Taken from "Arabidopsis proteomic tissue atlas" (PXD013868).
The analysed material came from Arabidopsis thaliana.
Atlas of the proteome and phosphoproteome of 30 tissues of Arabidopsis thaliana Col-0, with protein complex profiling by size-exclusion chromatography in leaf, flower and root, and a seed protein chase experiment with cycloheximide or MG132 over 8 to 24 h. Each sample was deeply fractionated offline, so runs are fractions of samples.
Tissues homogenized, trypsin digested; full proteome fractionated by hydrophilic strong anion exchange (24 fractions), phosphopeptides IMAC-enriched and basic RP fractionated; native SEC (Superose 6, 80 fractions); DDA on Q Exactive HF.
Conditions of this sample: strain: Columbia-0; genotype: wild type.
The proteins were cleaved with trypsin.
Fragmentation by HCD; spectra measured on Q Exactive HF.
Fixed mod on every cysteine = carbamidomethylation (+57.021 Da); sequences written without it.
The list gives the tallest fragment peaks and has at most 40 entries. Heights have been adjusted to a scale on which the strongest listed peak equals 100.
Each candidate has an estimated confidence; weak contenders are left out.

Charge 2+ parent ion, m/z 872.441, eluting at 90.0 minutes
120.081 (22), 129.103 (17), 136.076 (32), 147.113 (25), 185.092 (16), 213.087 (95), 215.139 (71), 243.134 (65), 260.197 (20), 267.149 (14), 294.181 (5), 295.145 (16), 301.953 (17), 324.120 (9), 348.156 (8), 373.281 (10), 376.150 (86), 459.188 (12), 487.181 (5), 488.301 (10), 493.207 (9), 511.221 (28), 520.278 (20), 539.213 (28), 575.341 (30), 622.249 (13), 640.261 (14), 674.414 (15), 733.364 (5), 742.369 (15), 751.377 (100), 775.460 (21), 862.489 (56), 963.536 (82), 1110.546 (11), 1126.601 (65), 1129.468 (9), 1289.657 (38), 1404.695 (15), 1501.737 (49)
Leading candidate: IEPDYYTSTVSDIIK (confidence 99%)
Calculated monoisotopic mass: 1742.8614 Da; Explained intensity: 82%; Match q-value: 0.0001; Order taken from the database: I1-E2, S11-D12
Peak identities: 129.103 is y_1-H2O | 136.076 is immonium Y | 147.113 is y_1 | 185.092 is internal-PD-CO | 213.087 is internal-PD | 215.139 is a_2 | 243.134 is b_2 | 260.197 is y_2 | 373.281 is y_3 | 376.150 is internal-PDY | 539.213 is internal-PDYY | 575.341 is y_5 | 640.261 is internal-PDYYT | 674.414 is y_6 | 742.369 is y_13-H2O 2+ | 751.377 is y_13 2+ | 775.460 is y_7 | 862.489 is y_8 | 963.536 is y_9 | 1126.601 is y_10 | 1289.657 is y_11 | 1404.695 is y_12 | 1501.737 is y_13